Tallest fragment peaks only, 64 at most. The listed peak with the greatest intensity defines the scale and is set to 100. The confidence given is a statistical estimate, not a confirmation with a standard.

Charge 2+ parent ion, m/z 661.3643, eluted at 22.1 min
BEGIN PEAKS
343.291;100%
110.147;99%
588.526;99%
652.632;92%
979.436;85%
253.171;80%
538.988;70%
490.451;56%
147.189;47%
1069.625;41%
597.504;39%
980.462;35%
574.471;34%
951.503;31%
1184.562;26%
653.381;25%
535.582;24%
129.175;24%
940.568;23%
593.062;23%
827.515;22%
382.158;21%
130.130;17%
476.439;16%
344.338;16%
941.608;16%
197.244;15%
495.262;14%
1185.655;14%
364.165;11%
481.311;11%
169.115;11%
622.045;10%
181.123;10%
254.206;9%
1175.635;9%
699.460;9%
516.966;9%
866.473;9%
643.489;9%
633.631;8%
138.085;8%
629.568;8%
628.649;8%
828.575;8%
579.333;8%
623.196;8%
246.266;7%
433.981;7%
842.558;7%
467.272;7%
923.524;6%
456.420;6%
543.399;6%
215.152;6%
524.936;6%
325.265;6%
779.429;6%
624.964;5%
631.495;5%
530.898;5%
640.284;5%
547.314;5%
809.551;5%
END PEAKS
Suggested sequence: HDEIQRSLPVK
Assignment confidence: good
Also possible: nothing close
Formula: C57H96N18O18
Theoretical neutral mass: 1320.7150 Da
Error: -0.7 ppm
Matched intensity: 6%
Bonds covered: 4 of 10
Order not fixed by the main ion series: H1-D2, E3-I4, R6-V10
Peak labels: 699.460 = y6+, 827.515 = y7+ +Q, 1069.625 = y9+ +EI, 1175.635 = b10+

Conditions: Fragmentation type: HCD. Source: synthetic peptides.